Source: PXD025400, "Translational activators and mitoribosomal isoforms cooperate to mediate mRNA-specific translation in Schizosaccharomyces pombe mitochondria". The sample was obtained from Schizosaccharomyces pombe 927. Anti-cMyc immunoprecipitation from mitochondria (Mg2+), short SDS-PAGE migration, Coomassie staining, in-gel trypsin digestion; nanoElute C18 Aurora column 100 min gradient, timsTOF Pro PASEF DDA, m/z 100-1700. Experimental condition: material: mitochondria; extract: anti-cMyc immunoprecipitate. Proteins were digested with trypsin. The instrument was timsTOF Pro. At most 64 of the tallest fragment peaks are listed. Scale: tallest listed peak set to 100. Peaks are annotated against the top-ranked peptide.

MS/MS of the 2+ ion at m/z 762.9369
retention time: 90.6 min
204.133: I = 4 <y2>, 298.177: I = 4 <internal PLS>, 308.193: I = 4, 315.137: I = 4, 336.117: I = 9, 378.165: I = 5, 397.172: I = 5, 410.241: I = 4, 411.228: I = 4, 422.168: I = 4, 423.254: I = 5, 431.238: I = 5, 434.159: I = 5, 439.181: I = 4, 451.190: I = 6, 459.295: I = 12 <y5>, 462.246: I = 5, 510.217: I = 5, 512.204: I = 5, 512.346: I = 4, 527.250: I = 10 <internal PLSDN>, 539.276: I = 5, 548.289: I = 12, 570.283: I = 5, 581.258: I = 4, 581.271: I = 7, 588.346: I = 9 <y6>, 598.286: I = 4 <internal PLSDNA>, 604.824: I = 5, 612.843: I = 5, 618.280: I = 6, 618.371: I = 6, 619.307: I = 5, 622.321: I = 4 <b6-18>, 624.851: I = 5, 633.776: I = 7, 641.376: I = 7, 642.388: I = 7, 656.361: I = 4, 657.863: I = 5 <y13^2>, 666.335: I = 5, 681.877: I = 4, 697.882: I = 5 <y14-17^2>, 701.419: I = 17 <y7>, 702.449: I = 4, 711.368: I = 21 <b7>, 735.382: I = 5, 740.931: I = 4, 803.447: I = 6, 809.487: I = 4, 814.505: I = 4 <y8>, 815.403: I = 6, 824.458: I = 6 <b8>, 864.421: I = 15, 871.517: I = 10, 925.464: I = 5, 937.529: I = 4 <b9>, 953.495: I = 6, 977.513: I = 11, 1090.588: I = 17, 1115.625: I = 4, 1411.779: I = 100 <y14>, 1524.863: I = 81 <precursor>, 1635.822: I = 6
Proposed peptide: IPLSDNAIIEAALGK
Estimated probability: 99%
Modifications: none
Elemental formula: C68H117N17O22
Theoretical neutral mass: 1523.8559 Da
Explained intensity: 50%
Bonds covered: 7 of 14
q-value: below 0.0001
From protein: Large ribosomal subunit protein uL30B (rpl702, P25457)
Residues whose order the peaks leave open: L3-A7, A11-L13, G14-K15
Probably mixed in: DYGVLIEDAGVAFR [z=2] - b3 336.117, y7 735.382, y8 864.421, y10 1090.588